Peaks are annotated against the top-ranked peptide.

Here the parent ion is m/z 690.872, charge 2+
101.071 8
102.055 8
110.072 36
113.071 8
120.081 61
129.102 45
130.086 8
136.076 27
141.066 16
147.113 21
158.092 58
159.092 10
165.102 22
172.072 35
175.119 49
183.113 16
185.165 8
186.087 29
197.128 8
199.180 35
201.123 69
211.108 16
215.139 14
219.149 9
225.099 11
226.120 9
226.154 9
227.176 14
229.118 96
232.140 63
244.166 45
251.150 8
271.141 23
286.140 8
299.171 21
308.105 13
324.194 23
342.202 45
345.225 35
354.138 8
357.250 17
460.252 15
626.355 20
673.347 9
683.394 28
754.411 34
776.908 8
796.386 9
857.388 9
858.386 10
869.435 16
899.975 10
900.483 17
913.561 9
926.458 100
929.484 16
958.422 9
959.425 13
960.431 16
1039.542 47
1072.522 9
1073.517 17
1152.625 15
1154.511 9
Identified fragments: 147.113 y1 +K; 244.166 y2 +P; 357.250 y3 +L; 626.355 y6 +PGD; 754.411 y8 +AG; 869.435 y9 +D; 926.458 y10 +G; 1039.542 y11 +L; 1152.625 y12 +L; 229.118 b2 +EV; 342.202 b3 +L; 129.102 y1-H2O; 130.086 y1-NH3; 226.154 y2-H2O; 211.108 b2-H2O; 324.194 b3-H2O; 102.055 a1; 201.123 a2; 226.120 AGP internal; 286.140 LGD internal
Best match: EVLLGDAGPGDLPK (confidence 0.99)
Mods: none | Formula: C61H101N15O21 | Share of listed intensity explained: 43% | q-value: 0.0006 | Protein: Acetyl-coenzyme A transporter 1 (Slc33a1, Q99J27) | Location: 50-63

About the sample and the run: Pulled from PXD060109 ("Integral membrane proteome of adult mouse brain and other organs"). Species sampled: Mus musculus. Sample conditions: genotype: wild type; material: kidney; extract: integral membrane fraction (carbonate-extracted); time: adult. Protein digestion was performed with trypsin.